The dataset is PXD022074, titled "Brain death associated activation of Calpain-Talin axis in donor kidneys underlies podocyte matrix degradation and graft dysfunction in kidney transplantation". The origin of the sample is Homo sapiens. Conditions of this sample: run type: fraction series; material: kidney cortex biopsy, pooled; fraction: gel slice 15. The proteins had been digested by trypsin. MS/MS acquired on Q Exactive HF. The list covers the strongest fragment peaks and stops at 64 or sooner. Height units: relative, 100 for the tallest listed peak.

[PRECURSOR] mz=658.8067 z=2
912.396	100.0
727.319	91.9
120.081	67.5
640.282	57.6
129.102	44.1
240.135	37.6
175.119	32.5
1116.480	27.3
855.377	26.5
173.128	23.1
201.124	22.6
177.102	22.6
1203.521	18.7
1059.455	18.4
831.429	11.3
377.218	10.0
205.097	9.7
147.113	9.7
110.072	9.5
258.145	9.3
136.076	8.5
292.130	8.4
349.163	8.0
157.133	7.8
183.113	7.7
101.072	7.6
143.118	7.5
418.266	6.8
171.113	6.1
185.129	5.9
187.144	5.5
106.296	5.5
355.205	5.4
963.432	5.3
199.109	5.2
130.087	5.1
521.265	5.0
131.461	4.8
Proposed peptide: LSGFGQSGSFC[+71.0371]R (90%)
Modifications: propionamide on C11; Molecular formula: C56H85N17O18S; Monoisotopic mass: 1315.5979 Da; Mass error: +0.7 ppm; Share of listed intensity explained: 78%; Backbone bonds with an ion: 9 of 11; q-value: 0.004
Peak labels: 175.119: y1, 349.163: y2, 640.282: y5, 727.319: y6, 855.377: y7, 912.396: y8, 1059.455: y9, 1116.480: y10, 1203.521: y11, 201.124: b2, 258.145: b3, 183.113: b2-H2O, 240.135: b3-H2O, 173.128: a2, 177.102: int. GF-CO, 205.097: int. GF, 292.130: int. SGF, 101.072: imm(Q), 120.081: imm(F)